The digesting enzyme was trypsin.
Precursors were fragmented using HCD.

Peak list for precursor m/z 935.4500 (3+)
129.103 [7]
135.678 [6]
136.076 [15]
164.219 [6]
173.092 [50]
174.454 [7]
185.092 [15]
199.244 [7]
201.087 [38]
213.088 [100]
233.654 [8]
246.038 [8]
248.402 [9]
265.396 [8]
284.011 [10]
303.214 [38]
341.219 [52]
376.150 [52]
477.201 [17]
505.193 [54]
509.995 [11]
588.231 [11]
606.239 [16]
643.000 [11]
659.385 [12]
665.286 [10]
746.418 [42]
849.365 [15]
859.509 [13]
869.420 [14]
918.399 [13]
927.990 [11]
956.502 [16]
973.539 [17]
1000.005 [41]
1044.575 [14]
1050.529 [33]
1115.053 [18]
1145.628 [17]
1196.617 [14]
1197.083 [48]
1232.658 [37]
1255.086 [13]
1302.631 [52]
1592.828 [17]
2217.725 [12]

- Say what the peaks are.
  y1-H2O: 129.103
imm. Y: 136.076
a2: 173.092
int(PD-CO): 185.092
b2: 201.087
int(PD): 213.088
y2: 303.214
int(PDY): 376.150
int(EPDY): 505.193
int(PDYET): 606.239
y5: 659.385
y6: 746.418
y7: 859.509
y17++: 927.990
y18++: 956.502
y8: 973.539
y19++: 1000.005
y9: 1044.575
y20++: 1050.529
y21++: 1115.053
y10: 1145.628
y11: 1232.658
y24++: 1302.631
y15: 1592.828

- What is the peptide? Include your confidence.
  AEPDYETSGVYSTTASTANLSLQDRK, high, 99%

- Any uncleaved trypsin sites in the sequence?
  1 skipped, after R25.

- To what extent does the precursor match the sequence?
  Theoretical m/z = 935.4455, thus error = +4.8 ppm.

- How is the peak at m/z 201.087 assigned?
  Peak at m/z 201.087, assigned b2: the first 2 residues (AE), charge 1+.